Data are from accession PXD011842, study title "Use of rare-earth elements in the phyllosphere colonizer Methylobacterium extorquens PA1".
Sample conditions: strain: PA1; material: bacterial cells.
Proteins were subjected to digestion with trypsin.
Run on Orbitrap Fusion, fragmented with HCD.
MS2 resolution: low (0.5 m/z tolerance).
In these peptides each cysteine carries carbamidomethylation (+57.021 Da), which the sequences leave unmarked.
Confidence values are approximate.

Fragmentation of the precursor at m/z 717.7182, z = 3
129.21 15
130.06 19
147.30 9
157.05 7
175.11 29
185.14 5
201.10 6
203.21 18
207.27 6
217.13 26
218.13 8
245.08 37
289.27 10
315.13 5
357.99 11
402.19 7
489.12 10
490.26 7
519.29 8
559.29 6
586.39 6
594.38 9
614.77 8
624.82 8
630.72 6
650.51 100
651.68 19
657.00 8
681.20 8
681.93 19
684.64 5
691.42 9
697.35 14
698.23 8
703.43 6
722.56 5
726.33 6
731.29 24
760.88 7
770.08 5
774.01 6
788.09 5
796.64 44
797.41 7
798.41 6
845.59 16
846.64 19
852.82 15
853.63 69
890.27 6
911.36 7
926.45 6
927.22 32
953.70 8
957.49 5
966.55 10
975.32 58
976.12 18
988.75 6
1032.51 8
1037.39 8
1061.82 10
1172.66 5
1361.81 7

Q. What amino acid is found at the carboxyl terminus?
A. K, lysine.

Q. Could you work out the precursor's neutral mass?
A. Neutral mass: 2150.133 Da; formula: (m/z − 1.00728) × 3.

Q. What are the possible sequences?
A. TTPFIMVTAESKTENVIAAK
P(correct): 99%
Alternative assignments: none

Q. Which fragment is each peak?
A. y1-H2O = 129.21 | y1-NH3 = 130.06 | y1 = 147.30 | a2 = 175.11 | b2-H2O = 185.14 | b2 = 203.21 | y3 = 289.27 | y4 = 402.19 | y11-H2O(2+) = 586.39 | y18(3+) = 650.51 | b6 = 691.42 | y14(2+) = 731.29 | y15(2+) = 796.64 | y8 = 845.59 | y16(2+) = 852.82 | y17(2+) = 926.45 | y18(2+) = 975.32 | y11-NH3 = 1172.66 | y13 = 1361.81

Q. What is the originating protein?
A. Response regulator (BK022_06525, A0A1S1P7M1), residues 81 to 100.

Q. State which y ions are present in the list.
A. y1, y3, y4, y8, y13, y14, y15, y16, y17 and y18.